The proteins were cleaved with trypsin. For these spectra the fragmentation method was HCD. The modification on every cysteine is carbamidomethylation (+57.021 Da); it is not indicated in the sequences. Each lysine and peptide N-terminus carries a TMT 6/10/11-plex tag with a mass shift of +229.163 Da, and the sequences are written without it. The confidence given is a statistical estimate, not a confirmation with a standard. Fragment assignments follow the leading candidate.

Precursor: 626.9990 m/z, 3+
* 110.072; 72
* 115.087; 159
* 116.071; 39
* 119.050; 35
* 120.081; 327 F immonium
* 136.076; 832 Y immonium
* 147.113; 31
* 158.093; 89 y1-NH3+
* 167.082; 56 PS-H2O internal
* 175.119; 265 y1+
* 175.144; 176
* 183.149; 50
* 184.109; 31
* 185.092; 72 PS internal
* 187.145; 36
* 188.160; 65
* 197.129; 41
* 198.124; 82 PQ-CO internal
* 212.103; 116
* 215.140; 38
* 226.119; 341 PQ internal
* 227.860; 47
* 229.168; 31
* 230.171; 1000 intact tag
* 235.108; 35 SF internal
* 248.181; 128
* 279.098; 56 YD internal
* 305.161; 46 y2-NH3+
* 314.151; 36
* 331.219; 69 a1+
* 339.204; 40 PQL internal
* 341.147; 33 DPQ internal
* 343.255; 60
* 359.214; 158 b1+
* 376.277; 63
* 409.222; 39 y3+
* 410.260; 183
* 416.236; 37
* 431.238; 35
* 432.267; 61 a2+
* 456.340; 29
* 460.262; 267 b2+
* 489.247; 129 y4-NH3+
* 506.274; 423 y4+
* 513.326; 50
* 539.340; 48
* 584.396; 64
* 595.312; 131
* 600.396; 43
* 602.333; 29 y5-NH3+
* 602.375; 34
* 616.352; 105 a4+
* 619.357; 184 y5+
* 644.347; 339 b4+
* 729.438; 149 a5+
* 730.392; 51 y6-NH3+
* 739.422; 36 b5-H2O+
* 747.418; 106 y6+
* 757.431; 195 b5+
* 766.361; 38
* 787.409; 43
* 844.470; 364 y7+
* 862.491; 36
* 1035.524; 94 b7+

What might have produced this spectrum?
ETPSLYDPQLPSFR
Assignment confidence: 99%

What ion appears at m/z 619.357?
Ion: y5+. m/z: 619.357. Corresponds to the last 5 residues (LPSFR), charge 1+.

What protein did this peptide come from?
SD02118p (hng1, Q95R85), residues 24 to 37; the same sequence is also encoded elsewhere (other genes: 1).